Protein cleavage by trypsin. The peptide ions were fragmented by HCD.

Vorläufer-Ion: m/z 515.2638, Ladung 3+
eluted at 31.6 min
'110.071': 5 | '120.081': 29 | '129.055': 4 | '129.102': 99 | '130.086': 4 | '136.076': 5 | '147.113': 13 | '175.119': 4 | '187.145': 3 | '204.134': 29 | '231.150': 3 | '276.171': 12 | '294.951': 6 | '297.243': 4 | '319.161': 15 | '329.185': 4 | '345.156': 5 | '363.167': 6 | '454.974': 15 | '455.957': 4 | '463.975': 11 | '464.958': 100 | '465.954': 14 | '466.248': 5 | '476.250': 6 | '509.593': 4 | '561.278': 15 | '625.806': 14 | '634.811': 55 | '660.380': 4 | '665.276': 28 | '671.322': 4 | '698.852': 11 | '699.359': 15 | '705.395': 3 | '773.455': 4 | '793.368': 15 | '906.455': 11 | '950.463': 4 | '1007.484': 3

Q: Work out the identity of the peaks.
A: 147.113 (y1 +K), 204.134 (y2 +G), 319.161 (y3 +D), 665.276 (y7), 793.368 (y8 +K), 906.455 (y9 +L), 561.278 (y11 2+ +SQ), 634.811 (y12 2+ +F), 698.852 (y13 2+ +K), 276.171 (b2 +FK), 129.102 (y1-H2O), 130.086 (y1-NH3), 625.806 (y12-H2O 2+), 509.593 (parent-NH3 3+), 329.185 (SQL internal), 345.156 (FSQ-H2O internal), 363.167 (FSQ internal), 476.250 (FSQL internal), 120.081 (imm(F)), 699.359 (y13 2+ M+1)

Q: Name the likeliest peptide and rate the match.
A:
#1 FKFSQLKGSSDDGK - 0.99

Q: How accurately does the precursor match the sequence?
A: Calculated m/z: 515.2632; error: +1.1 ppm.

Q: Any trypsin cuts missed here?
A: Missed sites: 2, after K2 and K7.